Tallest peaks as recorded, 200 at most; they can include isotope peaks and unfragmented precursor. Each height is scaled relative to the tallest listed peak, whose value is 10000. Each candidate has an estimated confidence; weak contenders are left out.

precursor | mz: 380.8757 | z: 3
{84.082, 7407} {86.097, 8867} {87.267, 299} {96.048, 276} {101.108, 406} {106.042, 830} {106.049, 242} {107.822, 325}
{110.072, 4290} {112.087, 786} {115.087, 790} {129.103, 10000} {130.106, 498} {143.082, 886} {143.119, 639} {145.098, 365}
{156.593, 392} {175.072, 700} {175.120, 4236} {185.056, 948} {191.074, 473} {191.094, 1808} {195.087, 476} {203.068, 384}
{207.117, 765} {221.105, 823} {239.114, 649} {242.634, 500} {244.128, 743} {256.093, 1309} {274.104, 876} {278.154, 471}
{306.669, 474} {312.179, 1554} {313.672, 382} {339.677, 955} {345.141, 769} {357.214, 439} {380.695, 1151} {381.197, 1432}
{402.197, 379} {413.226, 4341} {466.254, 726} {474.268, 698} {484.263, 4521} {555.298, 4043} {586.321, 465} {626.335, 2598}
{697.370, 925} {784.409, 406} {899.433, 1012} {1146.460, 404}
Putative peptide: IKDSAAAATHR (almost certain)
Modified residues: none
Monoisotopic mass: 1139.6047 Da
Mass error: +0.5 ppm
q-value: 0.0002
Protein: DUF3618 domain-containing protein (SRIMR7_12250, A0ABY3YZL2)
Precursor neutral mass: 1139.605 Da
Stretches of unproven order: I1-K2
Marked peaks:
ion	m/z
imm(K-17)	84.082
imm(L/I)	86.097
imm(K)	101.108
imm(H)	110.072
imm(R-17)	112.087
internal AA-28	115.087
internal AA	143.082
y2^2	156.593
internal DS-28	175.072
y1	175.120
internal DS-18	185.056
internal DS	203.068
y3^2	207.117
internal TH-18	221.105
internal TH	239.114
y4^2	242.634
internal KD	244.128
internal DSA-18	256.093
internal DSA	274.104
y5^2	278.154
y2	312.179
y6^2	313.672
internal DSAA	345.141
b3	357.214
internal KDSA	402.197
y3	413.226
y4-18	466.254
y4	484.263
y5	555.298
b6	586.321
y6	626.335
y7	697.370
y8	784.409
y9	899.433

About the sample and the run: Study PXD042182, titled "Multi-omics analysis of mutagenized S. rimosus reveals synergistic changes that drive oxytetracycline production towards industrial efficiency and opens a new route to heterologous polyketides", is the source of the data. Sample organism: Streptomyces rimosus subsp. rimosus. Sample conditions: material: cells. Proteins were subjected to digestion with trypsin. The data come from Q Exactive HF. Fragments with a clear isotope pattern were recalculated as singly charged ions.